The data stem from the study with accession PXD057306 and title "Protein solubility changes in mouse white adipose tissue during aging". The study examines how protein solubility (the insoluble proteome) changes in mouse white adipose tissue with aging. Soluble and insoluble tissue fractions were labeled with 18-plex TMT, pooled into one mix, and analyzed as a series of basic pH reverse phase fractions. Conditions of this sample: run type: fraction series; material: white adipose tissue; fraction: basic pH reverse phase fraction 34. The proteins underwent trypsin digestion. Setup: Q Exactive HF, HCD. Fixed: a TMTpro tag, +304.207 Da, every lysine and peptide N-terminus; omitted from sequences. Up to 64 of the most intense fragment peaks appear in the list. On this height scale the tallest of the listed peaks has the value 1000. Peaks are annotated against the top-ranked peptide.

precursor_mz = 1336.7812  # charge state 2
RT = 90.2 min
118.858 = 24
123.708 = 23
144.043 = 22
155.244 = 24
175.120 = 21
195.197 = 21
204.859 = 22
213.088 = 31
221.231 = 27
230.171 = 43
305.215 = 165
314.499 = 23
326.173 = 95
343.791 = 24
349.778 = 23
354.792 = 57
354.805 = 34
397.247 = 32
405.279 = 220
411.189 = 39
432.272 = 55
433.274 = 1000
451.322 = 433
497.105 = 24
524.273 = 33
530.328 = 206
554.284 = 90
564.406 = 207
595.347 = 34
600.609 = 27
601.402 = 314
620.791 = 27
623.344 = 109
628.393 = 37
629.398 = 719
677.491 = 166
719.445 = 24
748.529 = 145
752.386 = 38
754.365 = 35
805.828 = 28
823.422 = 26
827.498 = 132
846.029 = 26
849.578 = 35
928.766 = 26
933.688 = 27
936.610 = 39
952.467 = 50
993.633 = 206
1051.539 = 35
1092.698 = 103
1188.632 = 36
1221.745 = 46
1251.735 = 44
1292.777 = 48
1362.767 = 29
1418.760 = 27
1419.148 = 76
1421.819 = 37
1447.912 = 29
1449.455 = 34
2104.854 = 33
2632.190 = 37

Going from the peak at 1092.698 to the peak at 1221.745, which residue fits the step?
The interval measures 129.047 and matches glutamate (E), residue mass 129.043.

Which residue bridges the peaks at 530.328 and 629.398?
The peaks are 99.070 apart, matching valine (V) with residue mass 99.068.

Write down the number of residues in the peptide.
It contains 20 residues.

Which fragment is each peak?
213.088 (PD internal) | 305.215 (intact tag) | 326.173 (PDL internal) | 405.279 (a1) | 411.189 (PTPD internal) | 433.274 (b1) | 451.322 (y1) | 524.273 (PTPDL internal) | 530.328 (b2) | 554.284 (PDLVE internal) | 564.406 (y2) | 601.402 (a3) | 623.344 (PTPDLV internal) | 629.398 (b3) | 677.491 (y3) | 748.529 (y4) | 827.498 (b5) | 849.578 (y5) | 936.610 (y6) | 993.633 (y7) | 1092.698 (y8) | 1221.745 (y9) | 1251.735 (b9) | 1292.777 (y10) | 1362.767 (b10-H2O) | 1421.819 (y11)

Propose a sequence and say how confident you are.
* QPVPTPDLVEAEVGSTALLK | confident

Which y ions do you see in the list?
y1, y2, y3, y4, y5, y6, y7, y8, y9, y10 and y11.

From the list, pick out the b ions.
b1, b2, b3, b5 and b9.